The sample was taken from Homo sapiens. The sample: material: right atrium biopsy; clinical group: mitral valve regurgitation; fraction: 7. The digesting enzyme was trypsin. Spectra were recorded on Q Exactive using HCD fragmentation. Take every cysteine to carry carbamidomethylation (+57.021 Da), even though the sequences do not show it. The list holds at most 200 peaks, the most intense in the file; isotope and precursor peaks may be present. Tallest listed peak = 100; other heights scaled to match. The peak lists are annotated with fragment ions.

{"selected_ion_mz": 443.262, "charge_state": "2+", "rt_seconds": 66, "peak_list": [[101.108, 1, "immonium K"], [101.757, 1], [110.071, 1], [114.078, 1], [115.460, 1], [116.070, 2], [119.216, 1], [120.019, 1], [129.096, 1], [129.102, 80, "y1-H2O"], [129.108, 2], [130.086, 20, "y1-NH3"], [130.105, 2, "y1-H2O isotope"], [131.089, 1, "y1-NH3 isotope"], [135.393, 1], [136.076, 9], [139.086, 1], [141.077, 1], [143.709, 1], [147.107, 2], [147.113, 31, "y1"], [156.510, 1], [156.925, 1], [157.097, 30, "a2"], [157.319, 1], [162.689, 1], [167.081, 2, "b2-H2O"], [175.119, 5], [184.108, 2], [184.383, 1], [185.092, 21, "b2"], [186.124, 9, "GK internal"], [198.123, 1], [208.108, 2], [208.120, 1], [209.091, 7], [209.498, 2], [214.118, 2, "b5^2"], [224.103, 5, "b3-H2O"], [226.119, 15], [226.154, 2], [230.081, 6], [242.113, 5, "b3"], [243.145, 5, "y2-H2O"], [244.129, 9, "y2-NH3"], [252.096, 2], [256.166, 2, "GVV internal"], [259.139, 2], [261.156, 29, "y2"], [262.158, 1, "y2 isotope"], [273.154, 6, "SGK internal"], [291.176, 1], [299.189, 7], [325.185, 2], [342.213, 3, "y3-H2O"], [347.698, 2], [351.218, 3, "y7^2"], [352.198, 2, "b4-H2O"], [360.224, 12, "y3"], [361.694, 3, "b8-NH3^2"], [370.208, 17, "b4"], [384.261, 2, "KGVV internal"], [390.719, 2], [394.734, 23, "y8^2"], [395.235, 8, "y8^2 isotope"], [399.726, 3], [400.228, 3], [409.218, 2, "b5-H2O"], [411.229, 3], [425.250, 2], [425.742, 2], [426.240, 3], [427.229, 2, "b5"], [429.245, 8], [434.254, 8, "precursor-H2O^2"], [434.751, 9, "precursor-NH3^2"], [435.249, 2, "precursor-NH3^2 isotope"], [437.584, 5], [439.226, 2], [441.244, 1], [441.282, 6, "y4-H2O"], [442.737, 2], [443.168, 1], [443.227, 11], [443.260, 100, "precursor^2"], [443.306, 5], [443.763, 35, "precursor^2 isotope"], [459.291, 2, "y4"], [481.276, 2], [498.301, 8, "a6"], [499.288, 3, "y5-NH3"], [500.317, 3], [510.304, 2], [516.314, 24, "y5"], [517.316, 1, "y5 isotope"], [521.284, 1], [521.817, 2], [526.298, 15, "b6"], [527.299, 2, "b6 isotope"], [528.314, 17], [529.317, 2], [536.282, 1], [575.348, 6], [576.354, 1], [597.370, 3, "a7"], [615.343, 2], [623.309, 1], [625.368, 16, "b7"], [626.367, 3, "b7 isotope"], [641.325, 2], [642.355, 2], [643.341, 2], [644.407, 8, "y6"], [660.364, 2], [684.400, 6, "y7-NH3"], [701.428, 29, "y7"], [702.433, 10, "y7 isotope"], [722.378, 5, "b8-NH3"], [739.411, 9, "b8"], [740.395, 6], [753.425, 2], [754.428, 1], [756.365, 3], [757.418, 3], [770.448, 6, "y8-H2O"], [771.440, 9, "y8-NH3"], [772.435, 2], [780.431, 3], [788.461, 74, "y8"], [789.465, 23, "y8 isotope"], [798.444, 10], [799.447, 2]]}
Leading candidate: PSGKGVVNK
Confidence: 99%
Other candidates: n/a
Mods: none
Theoretical neutral mass: 884.5080 Da
Share of listed intensity explained: 77%
Bond coverage: 8 of 8
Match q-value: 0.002
Protein match: Myosin regulatory light chain 2, atrial isoform (MYL7, Q01449)
Residues: 116-124
Taxon: Homo sapiens
Observed mass: 884.509 Da
Specificity: one end was not made by the enzyme